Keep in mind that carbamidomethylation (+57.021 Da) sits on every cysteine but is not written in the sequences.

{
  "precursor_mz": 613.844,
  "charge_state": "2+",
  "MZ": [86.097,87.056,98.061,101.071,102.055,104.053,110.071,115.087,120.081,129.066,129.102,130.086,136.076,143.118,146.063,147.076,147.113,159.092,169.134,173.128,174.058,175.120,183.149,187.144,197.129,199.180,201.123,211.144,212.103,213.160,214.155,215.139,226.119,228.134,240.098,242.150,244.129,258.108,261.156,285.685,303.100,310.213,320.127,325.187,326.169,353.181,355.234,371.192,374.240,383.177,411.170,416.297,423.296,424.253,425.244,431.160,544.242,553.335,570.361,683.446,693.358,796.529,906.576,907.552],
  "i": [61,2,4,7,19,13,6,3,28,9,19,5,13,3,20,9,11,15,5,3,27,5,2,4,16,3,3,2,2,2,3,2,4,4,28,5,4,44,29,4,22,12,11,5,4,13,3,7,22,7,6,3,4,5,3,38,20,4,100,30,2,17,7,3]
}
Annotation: 147.113 -> y1; 261.156 -> y2; 374.240 -> y3; 570.361 -> y5; 285.685 -> y5 2+; 683.446 -> y6; 796.529 -> y7; 174.058 -> b1; 303.100 -> b2; 431.160 -> b3; 544.242 -> b4; 129.102 -> y1-H2O; 130.086 -> y1-NH3; 244.129 -> y2-NH3; 553.335 -> y5-NH3; 146.063 -> a1; 169.134 -> int PV-CO; 183.149 -> int IP-CO; 197.129 -> int PV; 211.144 -> int IP; 213.160 -> int VI; 214.155 -> int QL-CO; 228.134 -> int IN; 240.098 -> int EQ-H2O; 242.150 -> int QL; 258.108 -> int EQ; 310.213 -> int IPV; 353.181 -> int EQL-H2O; 355.234 -> int QLI; 371.192 -> int EQL; 423.296 -> int LIPV; 424.253 -> int PVIN; 86.097 -> L/I immonium; 87.056 -> N immonium; 101.071 -> Q immonium; 102.055 -> E immonium; 104.053 -> M immonium
Candidate peptides:
- (+42.01)-MEQLIPVINK (99%)
Mods: acetylation on the N-terminus; Formula: C55H95N13O16S; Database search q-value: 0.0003; Species: Nematostella vectensis; Neutral mass: 1225.673 Da; Stretches of unproven order: P6-V7

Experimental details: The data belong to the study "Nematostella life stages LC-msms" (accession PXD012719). Sample from Nematostella vectensis. Proteolysis: trypsin. The data come from Q Exactive. Fragments with a clear isotope pattern were recalculated as singly charged ions.